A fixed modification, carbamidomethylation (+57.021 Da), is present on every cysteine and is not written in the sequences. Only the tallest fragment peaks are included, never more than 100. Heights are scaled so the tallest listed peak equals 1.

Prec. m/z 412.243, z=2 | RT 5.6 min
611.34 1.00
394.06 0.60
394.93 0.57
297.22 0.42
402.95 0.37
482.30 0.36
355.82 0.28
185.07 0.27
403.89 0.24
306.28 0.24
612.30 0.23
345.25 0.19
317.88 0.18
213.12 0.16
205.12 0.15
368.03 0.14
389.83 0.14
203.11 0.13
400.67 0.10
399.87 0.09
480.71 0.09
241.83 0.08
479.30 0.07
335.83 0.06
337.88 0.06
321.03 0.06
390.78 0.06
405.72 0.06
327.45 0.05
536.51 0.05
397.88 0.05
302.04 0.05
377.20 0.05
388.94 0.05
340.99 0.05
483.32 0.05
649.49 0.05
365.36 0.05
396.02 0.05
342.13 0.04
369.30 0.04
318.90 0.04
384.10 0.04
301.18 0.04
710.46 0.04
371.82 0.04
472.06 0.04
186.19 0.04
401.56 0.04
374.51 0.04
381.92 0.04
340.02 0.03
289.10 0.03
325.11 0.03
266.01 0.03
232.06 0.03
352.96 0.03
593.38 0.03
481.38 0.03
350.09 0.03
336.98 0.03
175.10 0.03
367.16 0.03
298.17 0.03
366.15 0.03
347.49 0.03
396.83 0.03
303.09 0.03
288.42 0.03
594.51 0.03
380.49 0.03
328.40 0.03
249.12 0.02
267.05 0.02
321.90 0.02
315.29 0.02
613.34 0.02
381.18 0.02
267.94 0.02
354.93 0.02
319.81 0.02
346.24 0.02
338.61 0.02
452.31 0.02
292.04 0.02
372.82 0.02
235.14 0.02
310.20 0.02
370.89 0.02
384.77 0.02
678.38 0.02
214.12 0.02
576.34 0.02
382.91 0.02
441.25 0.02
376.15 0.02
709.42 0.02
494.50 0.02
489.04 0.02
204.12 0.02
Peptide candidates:
#1 LVEHGIR | almost certain
Modifications: none; Molecular formula: C36H62N12O10; Monoisotopic mass: 822.4712 Da; Cleavages seen: 5 of 6; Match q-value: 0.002; From protein: Acetyl-CoA carboxylase 1 (Acaca, Q5SWU9); Position in protein: 1318-1324; Cleavage: one end was not made by the enzyme; Order taken from the database: G5-I6
Annotated peaks:
  175.10 y(1)
  345.25 y(3)
  482.30 y(4)
  241.83 y(4)^2
  611.34 y(5)
  306.28 y(5)^2
  710.46 y(6)
  355.82 y(6)^2
  213.12 b(2)
  479.30 b(4)
  593.38 y(5)-18
  297.22 y(5)-18^2
  185.07 a(2)
  402.95 prec-18^2
  483.32 y(4) 13C
  612.30 y(5) 13C

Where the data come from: The sample comes from Mus musculus. The sample: strain: Neuro2a; material: cells; treatment: biotin; extract: streptavidin pull-down, SDS-PAGE gel slice, in-gel trypsin digest; method: nanoLC C18, LTQ-Orbitrap Velos Pro, data-dependent CID. The protein sample was treated with trypsin for digestion. The fragment scans are low resolution (about ±0.5 m/z).